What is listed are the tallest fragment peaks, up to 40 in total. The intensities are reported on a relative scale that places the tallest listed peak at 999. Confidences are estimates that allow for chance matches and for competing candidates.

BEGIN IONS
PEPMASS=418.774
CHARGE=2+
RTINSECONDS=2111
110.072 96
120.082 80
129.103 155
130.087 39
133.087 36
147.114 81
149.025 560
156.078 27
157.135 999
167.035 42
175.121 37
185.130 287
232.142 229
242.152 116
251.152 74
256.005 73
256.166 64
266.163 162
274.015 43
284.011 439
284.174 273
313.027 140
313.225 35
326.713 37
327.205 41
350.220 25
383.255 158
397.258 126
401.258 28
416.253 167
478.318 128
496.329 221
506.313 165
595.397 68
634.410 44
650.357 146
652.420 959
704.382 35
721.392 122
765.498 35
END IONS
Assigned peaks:
110.072: imm(H)
129.103: y(1)-H2O
130.087: y(1)-NH3
147.114: y(1)
157.135: a(2)
185.130: b(2)
242.152: b(3)
251.152: internal-LH
256.166: internal-GVV
266.163: y(2)-H2O
284.174: y(2)
326.713: y(6)^2
350.220: internal-VLH
383.255: y(7)^2
397.258: y(3)
478.318: y(4)-H2O
496.329: y(4)
595.397: y(5)
652.420: y(6)
765.498: y(7)
Interpretation: ALGVVLHK
ID confidence: 0.99
Mods: none
Formula: C39H69N11O9
Matched intensity: 62%
Backbone bonds with an ion: 7 of 7
Organism: Homo sapiens
Measured neutral mass: 835.533 Da
Stretches of unproven order: none

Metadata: The sample was obtained from Homo sapiens. Fragmented by HCD.